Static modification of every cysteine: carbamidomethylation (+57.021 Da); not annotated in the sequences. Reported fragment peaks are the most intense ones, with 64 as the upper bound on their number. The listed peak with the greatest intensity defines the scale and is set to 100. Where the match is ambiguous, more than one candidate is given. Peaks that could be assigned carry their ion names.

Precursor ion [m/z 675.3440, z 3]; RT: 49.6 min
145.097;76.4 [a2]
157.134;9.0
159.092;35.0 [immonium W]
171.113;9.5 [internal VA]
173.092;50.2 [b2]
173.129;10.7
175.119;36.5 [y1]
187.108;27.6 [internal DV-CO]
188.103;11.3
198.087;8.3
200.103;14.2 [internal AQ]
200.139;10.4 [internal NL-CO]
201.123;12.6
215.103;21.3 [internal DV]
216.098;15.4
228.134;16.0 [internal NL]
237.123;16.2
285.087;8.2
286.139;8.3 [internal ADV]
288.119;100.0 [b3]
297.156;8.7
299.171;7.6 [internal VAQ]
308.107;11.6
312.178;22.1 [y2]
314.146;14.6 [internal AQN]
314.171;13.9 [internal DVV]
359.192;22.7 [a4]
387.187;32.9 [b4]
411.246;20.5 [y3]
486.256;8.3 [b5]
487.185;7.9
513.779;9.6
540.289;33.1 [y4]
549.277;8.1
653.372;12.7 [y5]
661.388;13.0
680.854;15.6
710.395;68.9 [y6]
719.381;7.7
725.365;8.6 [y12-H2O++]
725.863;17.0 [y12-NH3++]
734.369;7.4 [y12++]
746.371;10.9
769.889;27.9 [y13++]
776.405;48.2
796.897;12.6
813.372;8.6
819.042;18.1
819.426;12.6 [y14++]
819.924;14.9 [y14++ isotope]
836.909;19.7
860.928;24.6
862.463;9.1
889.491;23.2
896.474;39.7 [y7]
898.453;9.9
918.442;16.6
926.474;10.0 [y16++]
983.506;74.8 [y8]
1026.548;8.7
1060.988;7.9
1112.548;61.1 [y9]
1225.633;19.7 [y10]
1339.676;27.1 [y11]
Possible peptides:
1. TADVVAQNLESWGIEVHR	near certain, 99%
Modifications: none
Calculated monoisotopic mass: 2023.0123 Da
Precursor mass error: -1.1 ppm
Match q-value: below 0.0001
From protein: Amidohydrolase (hipO, Q0K6J8)
Protein positions: 34-51
Neutral mass: 2023.010 Da

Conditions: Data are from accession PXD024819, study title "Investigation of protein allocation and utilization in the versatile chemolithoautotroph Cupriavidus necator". The sample derives from Cupriavidus necator H16. Sample details: strain: H16 (DSM 428); genome: GCA_000009285.2; material: whole cells; setting: chemostat steady state; medium: minimal medium, ammonium limitation (fructose carbon source); dilution rate: 0.20 per hour. Protein cleavage by trypsin. Spectra were acquired by HCD fragmentation; the instrument was Q Exactive HF.